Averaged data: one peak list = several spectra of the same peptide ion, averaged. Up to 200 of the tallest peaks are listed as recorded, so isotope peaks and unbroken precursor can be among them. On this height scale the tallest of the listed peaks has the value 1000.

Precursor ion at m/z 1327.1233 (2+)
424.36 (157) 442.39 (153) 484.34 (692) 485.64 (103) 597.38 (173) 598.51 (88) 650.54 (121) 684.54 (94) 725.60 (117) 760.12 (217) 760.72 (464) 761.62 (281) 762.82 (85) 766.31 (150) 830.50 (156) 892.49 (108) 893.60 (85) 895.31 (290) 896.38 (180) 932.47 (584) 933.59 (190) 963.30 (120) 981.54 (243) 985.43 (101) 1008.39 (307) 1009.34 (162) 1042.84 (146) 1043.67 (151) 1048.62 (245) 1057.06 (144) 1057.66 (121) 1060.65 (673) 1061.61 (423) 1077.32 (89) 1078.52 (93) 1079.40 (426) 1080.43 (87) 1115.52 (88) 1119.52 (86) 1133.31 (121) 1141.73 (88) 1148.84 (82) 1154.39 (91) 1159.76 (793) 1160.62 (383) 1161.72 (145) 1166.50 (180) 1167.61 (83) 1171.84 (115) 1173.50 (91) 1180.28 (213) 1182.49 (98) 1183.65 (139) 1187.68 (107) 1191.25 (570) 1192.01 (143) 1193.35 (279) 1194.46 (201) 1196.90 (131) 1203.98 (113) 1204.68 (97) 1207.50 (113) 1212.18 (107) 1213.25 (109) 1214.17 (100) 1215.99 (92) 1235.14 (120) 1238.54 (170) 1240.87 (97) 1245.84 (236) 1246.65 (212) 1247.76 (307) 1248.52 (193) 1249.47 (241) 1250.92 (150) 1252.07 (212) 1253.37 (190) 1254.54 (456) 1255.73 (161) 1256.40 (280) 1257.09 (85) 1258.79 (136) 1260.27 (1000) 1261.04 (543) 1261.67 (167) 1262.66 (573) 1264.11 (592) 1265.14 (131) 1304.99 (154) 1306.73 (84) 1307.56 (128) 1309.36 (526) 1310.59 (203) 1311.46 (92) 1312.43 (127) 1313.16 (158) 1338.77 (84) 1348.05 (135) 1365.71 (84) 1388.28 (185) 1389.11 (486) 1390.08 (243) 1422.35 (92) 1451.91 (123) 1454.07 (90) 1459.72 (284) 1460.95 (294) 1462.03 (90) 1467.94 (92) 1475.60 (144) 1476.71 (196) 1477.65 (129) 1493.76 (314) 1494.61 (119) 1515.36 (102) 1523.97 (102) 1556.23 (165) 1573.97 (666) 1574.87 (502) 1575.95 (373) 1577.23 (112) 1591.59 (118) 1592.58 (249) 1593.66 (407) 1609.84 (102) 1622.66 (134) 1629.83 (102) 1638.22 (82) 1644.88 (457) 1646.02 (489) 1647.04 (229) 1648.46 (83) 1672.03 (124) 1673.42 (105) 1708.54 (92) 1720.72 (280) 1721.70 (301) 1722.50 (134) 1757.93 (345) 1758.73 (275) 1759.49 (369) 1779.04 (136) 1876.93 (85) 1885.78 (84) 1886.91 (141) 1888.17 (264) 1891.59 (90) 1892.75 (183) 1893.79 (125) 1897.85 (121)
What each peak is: 484.34 [y4], 597.38 [y5], 598.51 [y5 isotope], 760.72 [y6], 761.62 [y6 isotope], 766.31 [b7], 895.31 [b8], 896.38 [b8 isotope], 932.47 [y8], 933.59 [y8 isotope], 981.54 [b10-H3PO4], 1008.39 [b9], 1009.34 [b9 isotope], 1079.40 [b10], 1080.43 [b10 isotope], 1166.50 [b12-H3PO4], 1167.61 [b12-H3PO4 isotope], 1193.35 [b11], 1194.46 [b11 isotope], 1365.71 [b13], 1460.95 [y13], 1462.03 [y13 isotope], 1475.60 [b14-H2O], 1476.71 [b14-NH3], 1477.65 [b14-NH3 isotope], 1493.76 [b14], 1494.61 [b14 isotope], 1574.87 [y14], 1575.95 [y14 isotope], 1592.58 [b15], 1888.17 [y17]
Match: (+28.03)-AGDST(+79.97)PEELANATQVQ(+0.98)GDYLPIVR
Confidence: 50%
Alternative assignments: (+28.03)-AGDST(+79.97)PEELANATQ(+0.98)VQGDYLPIVR 30%; (+28.03)-AGDS(+79.97)TPEELANATQ(+0.98)VQGDYLPIVR 10%; (+28.03)-AGDST(+79.97)PEELAN(+0.98)ATQVQGDYLPIVR 10%
Protein match: Large ribosomal subunit protein eL13z (RPL13B, P41127) | Location: 134-157 | Protein's organism: Arabidopsis thaliana

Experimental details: Source species: Arabidopsis thaliana. MS/MS fragmentation: CID. The fragment scans are low resolution (about ±0.5 m/z).